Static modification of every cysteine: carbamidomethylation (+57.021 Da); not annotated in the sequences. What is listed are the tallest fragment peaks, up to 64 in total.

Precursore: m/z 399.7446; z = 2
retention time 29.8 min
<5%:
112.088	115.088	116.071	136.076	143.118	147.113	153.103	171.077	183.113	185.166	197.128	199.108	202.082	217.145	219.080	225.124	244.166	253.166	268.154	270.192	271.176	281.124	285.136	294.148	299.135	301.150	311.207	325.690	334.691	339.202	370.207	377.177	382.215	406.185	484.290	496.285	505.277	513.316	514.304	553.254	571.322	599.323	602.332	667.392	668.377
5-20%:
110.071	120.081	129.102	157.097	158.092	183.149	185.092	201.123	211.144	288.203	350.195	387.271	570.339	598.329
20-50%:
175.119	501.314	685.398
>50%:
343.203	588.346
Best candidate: LPSNVLR
Confidence in the match: 70%
Other possibilities: IPSNVLR (prob. 25%)
The sequence fits with Ile and with Leu.
Measured neutral mass: 797.475 Da
Fragment ions (top candidate): [(175.119, "y_1"), (288.203, "y_2"), (387.271, "y_3"), (501.314, "y_4"), (588.346, "y_5"), (685.398, "y_6"), (343.203, "y_6++"), (211.144, "b_2"), (158.092, "y_1-NH3"), (270.192, "y_2-H2O"), (271.176, "y_2-NH3"), (484.290, "y_4-NH3"), (570.339, "y_5-H2O"), (571.322, "y_5-NH3"), (667.392, "y_6-H2O"), (668.377, "y_6-NH3"), (334.691, "y_6-NH3++"), (183.149, "a_2"), (157.097, "int PS-CO"), (185.092, "int PS"), (202.082, "int SN"), (281.124, "int PSN-H2O"), (299.135, "int PSN"), (301.150, "int SNV"), (112.088, "imm(R-NH3)")]

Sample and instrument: Sample: Homo sapiens. For digestion, trypsin was used. Fragmentation technique: HCD.